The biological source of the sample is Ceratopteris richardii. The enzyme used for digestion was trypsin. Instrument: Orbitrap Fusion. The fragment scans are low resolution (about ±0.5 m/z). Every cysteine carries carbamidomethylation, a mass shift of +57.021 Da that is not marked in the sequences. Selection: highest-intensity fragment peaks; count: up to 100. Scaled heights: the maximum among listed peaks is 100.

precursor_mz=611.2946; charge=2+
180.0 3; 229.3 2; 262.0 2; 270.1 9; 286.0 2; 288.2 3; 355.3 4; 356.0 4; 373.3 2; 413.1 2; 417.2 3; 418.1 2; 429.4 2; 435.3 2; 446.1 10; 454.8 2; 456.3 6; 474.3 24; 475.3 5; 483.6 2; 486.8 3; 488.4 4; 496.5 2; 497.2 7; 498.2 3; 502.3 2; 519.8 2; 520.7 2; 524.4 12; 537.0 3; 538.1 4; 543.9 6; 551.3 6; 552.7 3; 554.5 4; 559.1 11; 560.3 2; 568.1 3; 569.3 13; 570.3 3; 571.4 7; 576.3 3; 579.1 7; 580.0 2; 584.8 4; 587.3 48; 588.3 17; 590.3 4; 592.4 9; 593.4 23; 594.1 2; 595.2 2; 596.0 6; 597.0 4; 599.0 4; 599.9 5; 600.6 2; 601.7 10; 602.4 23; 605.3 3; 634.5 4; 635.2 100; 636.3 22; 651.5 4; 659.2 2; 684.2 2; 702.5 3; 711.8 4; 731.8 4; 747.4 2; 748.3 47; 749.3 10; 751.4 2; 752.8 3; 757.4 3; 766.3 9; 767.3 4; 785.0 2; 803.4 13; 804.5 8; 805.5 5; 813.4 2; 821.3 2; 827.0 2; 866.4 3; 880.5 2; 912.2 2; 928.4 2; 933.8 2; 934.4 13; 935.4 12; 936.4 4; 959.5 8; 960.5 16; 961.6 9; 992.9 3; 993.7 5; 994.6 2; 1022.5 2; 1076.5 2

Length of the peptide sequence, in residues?
It contains 10 residues.

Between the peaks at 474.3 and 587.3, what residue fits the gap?
Difference 113.0, in line with leucine or isoleucine (L/I) (residue mass 113.1).

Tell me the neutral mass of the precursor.
Subtract 1.00728 from the m/z and multiply the result by 2: 1220.575 Da.

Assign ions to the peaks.
635.2 -> y5; 748.3 -> y6 +I; 934.4 -> y7 +W; 524.4 -> y8++ +L; 288.2 -> b3 +SSL; 474.3 -> b4 +W; 587.3 -> b5 +I; 813.4 -> b7 +PE; 960.5 -> b8 +M[+15.9949]; 270.1 -> b3-H2O; 456.3 -> b4-H2O; 569.3 -> b5-H2O; 446.1 -> a4; 602.4 -> p-H2O++; 475.3 -> b4 isotope; 570.3 -> b5-H2O isotope; 588.3 -> b5 isotope; 636.3 -> y5 isotope; 749.3 -> y6 isotope; 961.6 -> b8 isotope

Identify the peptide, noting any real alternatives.
- SSLWIPEM[+15.9949]DK: 0.99

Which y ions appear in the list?
y5, y6, y7 and y8.